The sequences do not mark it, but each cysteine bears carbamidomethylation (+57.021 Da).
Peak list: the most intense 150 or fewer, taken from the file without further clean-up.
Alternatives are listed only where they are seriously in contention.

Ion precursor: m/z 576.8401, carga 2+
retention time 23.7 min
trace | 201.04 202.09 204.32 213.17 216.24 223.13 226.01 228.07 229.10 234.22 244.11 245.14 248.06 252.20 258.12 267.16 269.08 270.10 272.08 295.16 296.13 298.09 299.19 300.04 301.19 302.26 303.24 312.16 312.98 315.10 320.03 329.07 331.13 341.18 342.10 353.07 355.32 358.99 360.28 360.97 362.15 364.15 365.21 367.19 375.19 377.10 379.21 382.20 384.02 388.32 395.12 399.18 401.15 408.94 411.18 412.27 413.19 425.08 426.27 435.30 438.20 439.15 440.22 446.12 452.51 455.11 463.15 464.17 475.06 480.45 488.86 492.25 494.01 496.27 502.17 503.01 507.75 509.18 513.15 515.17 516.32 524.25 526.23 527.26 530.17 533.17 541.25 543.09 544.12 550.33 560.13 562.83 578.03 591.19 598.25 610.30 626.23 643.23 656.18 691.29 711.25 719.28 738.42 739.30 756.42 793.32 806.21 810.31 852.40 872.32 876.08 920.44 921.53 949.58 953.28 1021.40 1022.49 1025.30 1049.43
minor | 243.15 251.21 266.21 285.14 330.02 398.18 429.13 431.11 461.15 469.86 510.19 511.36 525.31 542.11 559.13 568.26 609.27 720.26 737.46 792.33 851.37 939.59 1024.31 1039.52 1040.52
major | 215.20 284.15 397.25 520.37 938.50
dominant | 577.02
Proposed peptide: ITSNQVILHK, probability 0.99
Formula: C51H89N15O15
Theoretical neutral mass: 1151.6663 Da
Precursor mass error: -0.5 ppm
Explained intensity: 38%
Bond coverage: 8 of 9
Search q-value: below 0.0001
Source protein: Plipastatin synthase subunit E (ppsE, O31827)
Taxon: Bacillus subtilis
Order not shown by the fragments: H9-K10
Marked peaks: 284.15 = y2+, 397.25 = y3+, 510.19 = y4+, 609.27 = y5+, 737.46 = y6+, 938.50 = y8+, 469.86 = y8++, 1039.52 = y9+, 520.37 = y9++, 215.20 = b2+, 302.26 = b3+, 643.23 = b6+, 756.42 = b7+, 266.21 = y2-H2O+, 379.21 = y3-H2O+, 492.25 = y4-H2O+, 1022.49 = y9-NH3+, 527.26 = b5-NH3+, 626.23 = b6-NH3+, 851.37 = y7+ or b8-H2O+, 568.26 = prec-H2O++, 610.30 = y5+ 13C, 939.59 = y8+ 13C, 1040.52 = y9+ 13C

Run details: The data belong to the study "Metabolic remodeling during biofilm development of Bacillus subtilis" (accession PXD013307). This sample is of Bacillus subtilis subsp. subtilis NCIB 3610 = ATCC 6051 = DSM 10 origin. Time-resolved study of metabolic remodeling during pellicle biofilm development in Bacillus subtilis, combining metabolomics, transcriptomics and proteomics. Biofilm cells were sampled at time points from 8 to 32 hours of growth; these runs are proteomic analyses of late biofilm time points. Experimental condition: strain: NCIB 3610; material: pellicle biofilm cells; time: 28 h. Cleaved with trypsin. Fragmentation was done with HCD. Expect fragment mass errors of up to 0.5 m/z.